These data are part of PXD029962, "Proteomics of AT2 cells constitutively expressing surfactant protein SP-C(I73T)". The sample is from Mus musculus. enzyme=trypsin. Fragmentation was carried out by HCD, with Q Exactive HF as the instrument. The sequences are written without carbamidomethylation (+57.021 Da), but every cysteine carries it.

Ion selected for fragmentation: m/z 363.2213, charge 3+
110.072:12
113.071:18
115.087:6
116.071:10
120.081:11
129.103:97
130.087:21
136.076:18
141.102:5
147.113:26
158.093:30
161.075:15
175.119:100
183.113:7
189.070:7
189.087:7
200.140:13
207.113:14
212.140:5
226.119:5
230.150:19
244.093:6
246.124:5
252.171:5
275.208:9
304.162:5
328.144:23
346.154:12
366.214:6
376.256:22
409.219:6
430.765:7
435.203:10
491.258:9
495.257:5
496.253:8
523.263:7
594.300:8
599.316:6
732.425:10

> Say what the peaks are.
y1-H2O+: 129.103
y1+: 147.113
y3+: 376.256
y1-NH3+: 130.087
a2+: 200.140
y6+: 732.425
y2+: 275.208
y7++: 430.765
b5+: 599.316

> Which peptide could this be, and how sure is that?
NLKNEITKK
Confidence: 0.99
Close rivals: n/a

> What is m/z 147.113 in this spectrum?
Peak m/z 147.113 -> y1+: the last residue (K), charge 1+.